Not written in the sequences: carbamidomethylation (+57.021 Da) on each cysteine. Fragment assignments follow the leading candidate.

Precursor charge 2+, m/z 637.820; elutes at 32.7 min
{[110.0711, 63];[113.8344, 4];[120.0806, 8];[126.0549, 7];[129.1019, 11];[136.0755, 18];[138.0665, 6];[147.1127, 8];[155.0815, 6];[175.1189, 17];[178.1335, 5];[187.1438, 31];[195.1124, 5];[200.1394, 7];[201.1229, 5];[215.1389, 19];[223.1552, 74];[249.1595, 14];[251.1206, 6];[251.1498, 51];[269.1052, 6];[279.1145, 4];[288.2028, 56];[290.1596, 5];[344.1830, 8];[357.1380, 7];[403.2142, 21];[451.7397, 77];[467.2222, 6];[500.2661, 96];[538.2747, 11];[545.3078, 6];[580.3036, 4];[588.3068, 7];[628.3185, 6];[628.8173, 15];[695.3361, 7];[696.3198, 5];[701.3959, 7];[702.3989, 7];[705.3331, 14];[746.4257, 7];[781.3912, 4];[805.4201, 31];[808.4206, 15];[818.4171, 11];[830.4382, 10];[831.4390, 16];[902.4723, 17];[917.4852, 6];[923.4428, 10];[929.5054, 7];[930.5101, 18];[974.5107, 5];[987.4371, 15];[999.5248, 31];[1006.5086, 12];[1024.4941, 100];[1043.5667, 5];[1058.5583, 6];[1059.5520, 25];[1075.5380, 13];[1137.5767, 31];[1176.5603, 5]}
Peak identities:
110.0711	Imm-H
136.0755	Imm-Y
175.1189	y1
223.1552	a2
251.1498	b2
288.2028	y2
467.2222	b4
580.3036	b5
628.8173	precursor-H2O 2+
695.3361	y5
808.4206	y6
923.4428	y7
987.4371	b8
1024.4941	y8
1137.5767	y9
Candidate: HITDLYEDLR, probability 99%
Modifications: none
Formula: C56H87N15O19
Monoisotopic mass: 1273.6303 Da
Bonds covered: 7 of 9
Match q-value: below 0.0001
Neutral mass: 1273.625 Da
Residues the ladder does not order: Y6-D8
Probably co-isolated: TLEVEIEQGVR (2+), giving b2 215.1389, b3 344.1830, y5 588.3068, y6 701.3959, y7 830.4382, y8 929.5054

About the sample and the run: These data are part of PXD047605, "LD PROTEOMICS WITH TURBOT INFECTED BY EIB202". Sampled organism(s): Scophthalmus maximus. Recorded for this sample: material: liver lipid droplets; time: 48 hours post-injection; treatment: PBS injection (control). enzyme=trypsin. Instrument: Q Exactive HF (fragmentation by HCD).